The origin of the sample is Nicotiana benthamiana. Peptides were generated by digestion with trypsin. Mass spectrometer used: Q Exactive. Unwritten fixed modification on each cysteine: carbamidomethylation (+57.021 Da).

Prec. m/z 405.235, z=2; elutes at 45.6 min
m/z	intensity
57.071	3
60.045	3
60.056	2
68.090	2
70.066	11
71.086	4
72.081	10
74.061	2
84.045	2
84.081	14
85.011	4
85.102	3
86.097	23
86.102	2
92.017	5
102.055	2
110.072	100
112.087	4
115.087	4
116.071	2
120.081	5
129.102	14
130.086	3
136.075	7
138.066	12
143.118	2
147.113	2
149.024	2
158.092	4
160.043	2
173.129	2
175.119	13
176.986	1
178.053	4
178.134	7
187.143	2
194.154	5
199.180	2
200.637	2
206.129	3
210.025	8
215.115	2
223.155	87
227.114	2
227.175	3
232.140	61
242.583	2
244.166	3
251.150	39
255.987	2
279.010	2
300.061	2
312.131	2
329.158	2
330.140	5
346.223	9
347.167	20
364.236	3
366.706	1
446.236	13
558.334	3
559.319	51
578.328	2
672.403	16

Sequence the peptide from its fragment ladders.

With a charge of 2+, the precursor at m/z 405.235 amounts to 808.455 Da as a neutral molecule.

Reading the y ions from the C-terminus, with water plus a proton (19.018) as the start:
y1 175.119: +156.101 = R
y2 232.140: +57.021 = G
y3 347.167: +115.027 = possibly D
y4 446.236: +99.069 = V
y5 559.319: +113.083 = L/I
y6 672.403: +113.084 = L/I
Mass difference, last y ion to MH+: 137.06 = H

b series | from N-terminus | start H+ (1.007):
b2 251.150: +250.143 = perhaps H + L/I (order unknown)
b3 364.236: +113.086 = L/I
b5 578.328: +214.092 = perhaps D + V (order unknown)
Delta mass, final b ion to full peptide (MH+ minus water): 213.12 = perhaps G + R, or N + V (order unknown)

Reading, N- to C-terminus: HLLV[115.027 Da]GR (unresolved stretches are given as masses). Leu and Ile weigh the same, so both are written L.

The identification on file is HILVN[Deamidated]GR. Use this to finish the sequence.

- N[Deamidated]: calculated 115.027, observed 115.027
Its calculated mass is 808.456 Da, and the precursor gives 808.455.

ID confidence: 99%
Ions assigned: 72.081 (imm(V)) | 86.097 (imm(L/I)) | 110.072 (imm(H)) | 112.087 (imm(R-NH3)) | 158.092 (y1-NH3) | 175.119 (y1) | 199.180 (int(IL-CO)) | 215.115 (y2-NH3) | 223.155 (a2) | 227.175 (int(IL)) | 232.140 (y2) | 251.150 (b2) | 329.158 (y3-H2O) | 330.140 (y3-NH3) | 346.223 (b3-H2O) | 347.167 (y3) | 364.236 (b3) | 446.236 (y4) | 559.319 (y5) | 578.328 (b5) | 672.403 (y6)